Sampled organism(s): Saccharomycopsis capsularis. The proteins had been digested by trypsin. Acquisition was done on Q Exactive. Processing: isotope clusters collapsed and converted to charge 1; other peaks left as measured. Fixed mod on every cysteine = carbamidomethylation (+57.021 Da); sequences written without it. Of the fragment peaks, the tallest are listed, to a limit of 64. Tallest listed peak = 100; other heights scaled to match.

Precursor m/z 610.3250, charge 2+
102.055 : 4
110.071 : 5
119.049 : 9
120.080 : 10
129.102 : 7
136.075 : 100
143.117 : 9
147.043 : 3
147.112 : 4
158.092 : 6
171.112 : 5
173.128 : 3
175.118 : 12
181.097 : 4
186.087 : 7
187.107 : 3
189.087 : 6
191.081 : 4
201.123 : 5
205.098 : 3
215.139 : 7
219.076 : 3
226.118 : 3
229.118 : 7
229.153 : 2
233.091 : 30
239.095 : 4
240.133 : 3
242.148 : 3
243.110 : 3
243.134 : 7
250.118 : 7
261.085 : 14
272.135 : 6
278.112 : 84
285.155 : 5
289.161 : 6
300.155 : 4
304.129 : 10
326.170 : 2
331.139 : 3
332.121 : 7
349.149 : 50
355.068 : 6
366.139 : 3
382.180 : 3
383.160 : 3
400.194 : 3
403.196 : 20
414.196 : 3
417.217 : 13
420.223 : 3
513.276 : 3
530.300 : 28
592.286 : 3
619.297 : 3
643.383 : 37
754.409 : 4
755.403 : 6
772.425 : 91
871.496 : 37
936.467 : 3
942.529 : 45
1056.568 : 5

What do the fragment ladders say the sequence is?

Charge 2+ and m/z 610.3250 put the neutral mass of the precursor at 1218.635 Da.

y series, read from the C-terminus, beginning at water plus a proton (19.018):
y1 175.118: +156.100 = R
y2 289.161: +114.043 = N
y3 417.217: +128.056 = Q
y4 530.300: +113.083 = L/I
y5 643.383: +113.083 = L/I
y6 772.425: +129.042 = E
y7 871.496: +99.071 = V
y8 942.529: +71.033 = A
y9 1056.568: +114.039 = N
From the end of the y ladder to the whole peptide (MH+): 163.07 = Y

The b series is read from the N-terminus and starts from a proton (1.007):
b2 278.112: +277.105 = maybe N + Y; order not shown
b3 349.149: +71.037 = A

Matched peptide: YNAVEILQNR. Calculated mass: 1218.636 Da. The masses do not tell L from I, so that choice is not read from the ladders.

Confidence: 0.99
What each peak is:
mz,ion
102.055,immonium E
136.075,immonium Y
143.117,internal AV-CO
158.092,y1-NH3
171.112,internal AV
175.118,y1
186.087,internal NA
201.123,internal VE-CO
215.139,internal EI-CO
229.118,internal VE
242.148,internal LQ
243.134,internal EI
250.118,a2
261.085,b2-NH3
272.135,y2-NH3
278.112,b2
285.155,internal NAV
289.161,y2
300.155,internal AVE
331.139,b3-H2O
332.121,b3-NH3
349.149,b3
400.194,y3-NH3
414.196,internal NAVE
417.217,y3
513.276,y4-NH3
530.300,y4
643.383,y5
754.409,y6-H2O
755.403,y6-NH3
772.425,y6
871.496,y7
942.529,y8
1056.568,y9